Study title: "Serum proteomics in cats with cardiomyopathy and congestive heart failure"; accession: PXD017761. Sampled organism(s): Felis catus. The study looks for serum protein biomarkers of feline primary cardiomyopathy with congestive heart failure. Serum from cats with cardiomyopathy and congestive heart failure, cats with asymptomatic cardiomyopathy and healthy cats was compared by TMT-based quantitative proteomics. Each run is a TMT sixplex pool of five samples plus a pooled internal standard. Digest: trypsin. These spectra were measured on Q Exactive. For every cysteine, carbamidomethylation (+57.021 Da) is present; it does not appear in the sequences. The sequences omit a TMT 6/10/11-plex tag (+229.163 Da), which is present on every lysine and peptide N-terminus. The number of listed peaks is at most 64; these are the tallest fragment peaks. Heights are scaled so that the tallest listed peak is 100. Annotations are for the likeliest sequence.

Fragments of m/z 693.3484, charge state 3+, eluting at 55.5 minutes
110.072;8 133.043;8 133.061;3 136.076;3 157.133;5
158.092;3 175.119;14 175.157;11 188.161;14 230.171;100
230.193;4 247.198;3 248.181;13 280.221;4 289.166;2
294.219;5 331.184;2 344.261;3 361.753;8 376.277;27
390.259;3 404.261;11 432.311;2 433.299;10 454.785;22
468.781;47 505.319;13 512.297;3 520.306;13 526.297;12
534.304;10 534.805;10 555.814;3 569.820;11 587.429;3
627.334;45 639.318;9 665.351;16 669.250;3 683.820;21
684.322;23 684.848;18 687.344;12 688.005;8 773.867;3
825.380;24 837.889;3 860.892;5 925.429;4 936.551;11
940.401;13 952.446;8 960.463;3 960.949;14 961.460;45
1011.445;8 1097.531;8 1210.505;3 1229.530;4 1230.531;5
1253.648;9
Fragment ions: {"imm(C(cam))": 133.043, "imm(Y)": 136.076, "whole tag": 230.171, "b1^2": 294.219, "y1": 376.277, "b3^2": 404.261, "b4^2": 468.781, "y2": 505.319, "b5^2": 534.304, "b5^2 13C": 534.805, "b6^2": 569.820, "b1": 587.429, "b7^2": 627.334, "y3": 665.351, "precursor-H2O^3": 687.344, "y4": 825.380, "b4": 936.551, "y5": 940.401, "y6": 1011.445}
Plausible peptides: {"KYGEMADCCEK": "firm"}
Modified residues: only the fixed ones
Molecular formula: C79[13C]12H147N18[15N]3O27S3
Calculated monoisotopic mass: 2077.0251 Da
Mass error: -0.8 ppm
Bond coverage: 9 of 10
Protein's organism: Felis catus
Measured neutral mass: 2077.023 Da